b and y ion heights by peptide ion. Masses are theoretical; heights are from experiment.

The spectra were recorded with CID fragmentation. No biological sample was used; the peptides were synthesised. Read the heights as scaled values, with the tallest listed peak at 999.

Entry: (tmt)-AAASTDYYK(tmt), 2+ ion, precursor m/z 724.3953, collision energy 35
301.207 190 b1
372.244 230 b2
376.276 180 y1
443.282 190 b3
530.314 110 b4
539.339 160 y2
631.361 50 b5
702.402 999 y3
746.388 849 b6
817.429 120 y4
909.452 130 b7
918.477 130 y5
1005.509 230 y6
1072.515 110 b8
1076.546 170 y7
1147.583 180 y8

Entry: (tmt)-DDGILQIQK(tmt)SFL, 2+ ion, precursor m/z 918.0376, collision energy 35
345.197 250 b1
460.224 999 b2
517.246 300 b3
603.376 70 y8++
630.330 589 b4
723.460 370 y4
735.440 969 b9++
743.414 490 b5
745.943 10 y11++
778.956 569 b10++
851.519 529 y5
852.490 679 b11++
871.472 689 b6
964.603 529 y6
984.556 410 b7
1092.661 519 y7
1112.615 290 b8
1205.745 609 y8
1318.830 60 y9
1375.851 949 y10
1490.878 210 y11

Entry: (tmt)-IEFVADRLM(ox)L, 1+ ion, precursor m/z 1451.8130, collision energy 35
472.297 75 b2
548.323 999 y4
619.365 100 b3
663.349 37 y5
718.434 212 b4
734.387 37 y6
789.471 162 b5
833.455 25 y7
904.498 687 b6
980.523 861 y8
1060.599 624 b7
1109.566 62 y9
1173.683 312 b8
1320.718 599 b9

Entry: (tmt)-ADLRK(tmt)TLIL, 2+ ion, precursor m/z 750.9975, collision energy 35
301.207 40 b1
416.234 190 b2
486.842 90 y6++
521.842 40 b5++
529.318 10 b3
543.384 999 y7++
572.366 80 b6++
600.898 50 y8++
628.908 300 b7++
685.419 360 b4
816.576 50 y5
972.677 20 y6
1085.761 190 y7
1200.788 20 y8

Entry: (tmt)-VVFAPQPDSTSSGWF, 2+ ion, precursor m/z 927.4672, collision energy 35
329.239 140 b1
352.166 40 y2
409.187 10 y3
428.307 260 b2
496.219 20 y4
575.375 450 b3
583.251 50 y5
646.413 689 b4
684.299 70 y6
743.465 60 b5
771.331 60 y7
871.524 999 b6
886.358 20 y8
983.411 809 y9
1083.604 70 b8
1170.636 50 b9
1208.522 549 y11
1271.683 150 b10
1279.559 230 y12
1358.715 100 b11
1426.627 100 y13
1445.747 100 b12
1502.769 200 b13
1525.696 190 y14

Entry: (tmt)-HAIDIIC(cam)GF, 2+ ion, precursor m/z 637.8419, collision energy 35
223.108 10 y2
333.692 120 b4++
367.229 30 b1
383.138 460 y3
390.234 290 b5++
438.266 40 b2
446.776 310 b6++
496.222 140 y4
526.792 300 b7++
551.350 100 b3
555.302 440 b8++
609.307 30 y5
666.377 140 b4
724.333 30 y6
779.461 400 b5
892.545 999 b6
1052.576 30 b7

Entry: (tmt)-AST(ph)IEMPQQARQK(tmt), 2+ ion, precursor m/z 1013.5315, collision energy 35
301.207 40 b1
376.276 80 y1
388.239 50 b2
504.334 50 y2
542.825 30 y7++
569.253 30 b3
608.345 90 y8++
660.435 110 y3
672.866 30 y9++
682.337 30 b4
729.408 120 y10++
731.473 210 y4
761.868 30 b11++
811.380 370 b5
825.897 90 b12++
859.531 110 y5
863.431 60 y12++
942.421 599 b6
987.590 50 y6
1039.473 10 b7
1084.642 999 y7
1167.532 30 b8
1215.683 689 y8
1295.590 30 b9
1344.726 440 y9
1366.628 20 b10
1457.810 509 y10
1522.729 30 b11
1650.787 30 b12
1725.856 20 y12

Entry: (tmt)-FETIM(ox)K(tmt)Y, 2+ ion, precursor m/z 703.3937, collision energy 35
377.239 440 b1
450.757 32 y5++
506.281 999 b2
515.278 11 y6++
539.339 333 y2
607.329 376 b3
612.857 956 b6++
686.374 344 y3
720.413 430 b4
799.459 193 y4
867.448 172 b5
900.506 580 y5
1029.549 419 y6

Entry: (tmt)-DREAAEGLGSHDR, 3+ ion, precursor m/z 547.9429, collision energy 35
175.119 110 y1
251.153 20 b2++
286.133 10 y5++
290.146 10 y2
315.674 30 b3++
342.675 10 y6++
345.197 40 b1
351.193 20 b4++
371.186 20 y7++
386.711 30 b5++
427.205 30 y3
451.232 150 b6++
471.225 20 y9++
479.743 60 b7++
501.298 10 b2
506.744 10 y10++
514.237 40 y4
536.285 170 b8++
564.796 40 b9++
571.258 120 y5
608.312 80 b10++
649.316 70 y12++
676.841 60 b11++
684.342 60 y6
734.355 999 b12++
741.364 130 y7
870.406 20 y8
901.458 20 b6
941.444 30 y9
958.479 10 b7
1012.481 10 y10
1215.617 10 b10

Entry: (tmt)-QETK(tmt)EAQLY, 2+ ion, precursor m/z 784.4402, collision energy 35
358.229 50 b1
473.292 50 b4++
487.271 90 b2
537.813 260 b5++
573.332 230 b6++
588.319 30 b3
623.304 220 y5
637.361 999 b7++
693.903 759 b8++
945.577 10 b4
980.561 30 y6
1074.620 30 b5
1081.609 90 y7
1145.657 40 b6
1210.652 50 y8
1273.715 10 b7

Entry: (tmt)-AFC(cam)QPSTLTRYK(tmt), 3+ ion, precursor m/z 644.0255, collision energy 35
301.207 250 b1
376.276 357 y1
398.748 36 y4++
448.276 250 b2
455.290 71 y5++
505.813 71 y6++
539.339 642 y2
549.329 36 y7++
597.856 571 y8++
608.306 606 b3
661.885 143 y9++
696.369 464 b10++
736.365 892 b4
741.900 571 y10++
777.900 143 b11++
796.488 71 y4
815.435 999 y11++
909.572 36 y5
920.450 143 b6
1021.497 107 b7
1134.582 71 b8
1194.704 143 y8

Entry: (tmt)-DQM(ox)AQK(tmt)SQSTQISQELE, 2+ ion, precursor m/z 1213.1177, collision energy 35
345.197 67 b1
854.440 333 b11++
910.982 599 b12++
954.498 133 b13++
1018.528 266 b14++
1041.023 200 y16++
1083.049 599 b15++
1139.591 999 b16++
1162.559 67 y10
1176.645 133 b6
1391.735 133 b8
1606.849 133 y12